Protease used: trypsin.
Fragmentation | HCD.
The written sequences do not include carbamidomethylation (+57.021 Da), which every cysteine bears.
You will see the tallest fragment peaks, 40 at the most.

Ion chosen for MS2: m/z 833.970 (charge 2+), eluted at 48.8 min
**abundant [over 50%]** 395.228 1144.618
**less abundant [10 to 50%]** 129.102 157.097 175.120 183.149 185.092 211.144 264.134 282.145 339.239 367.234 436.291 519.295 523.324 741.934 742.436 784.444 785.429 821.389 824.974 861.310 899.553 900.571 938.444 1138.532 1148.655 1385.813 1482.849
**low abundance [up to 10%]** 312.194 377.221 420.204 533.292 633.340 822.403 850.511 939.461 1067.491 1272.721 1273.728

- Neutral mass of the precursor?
  1665.925 Da [(m/z − 1.00728) × 2].

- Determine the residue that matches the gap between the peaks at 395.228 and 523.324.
  Spacing 128.096 -> lysine (K), residue mass 128.095.

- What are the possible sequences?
  SPPIKPLLGMNPFQK
Probability: 0.99

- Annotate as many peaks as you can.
  y1-18	129.10
a2	157.10
internal PI-28	183.15
b2	185.09
internal PI	211.14
b3-18	264.13
b3	282.15
internal PIK	339.24
b7(2+)	367.23
b4-18	377.22
b4	395.23
internal PPIK	436.29
y4	519.30
b5	523.32
y5	633.34
y13(2+)	741.93
y13(2+) iso1	742.44
y7	821.39
parent-18(2+)	824.97
y10	1144.62
b11	1148.66
y11	1272.72
y11 iso1	1273.73
y12	1385.81
y13	1482.85

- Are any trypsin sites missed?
  No missed sites.

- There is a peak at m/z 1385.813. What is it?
  Ion: y12. m/z: 1385.813. Corresponds to the last 12 residues (IKPLLGMNPFQK), charge 1+.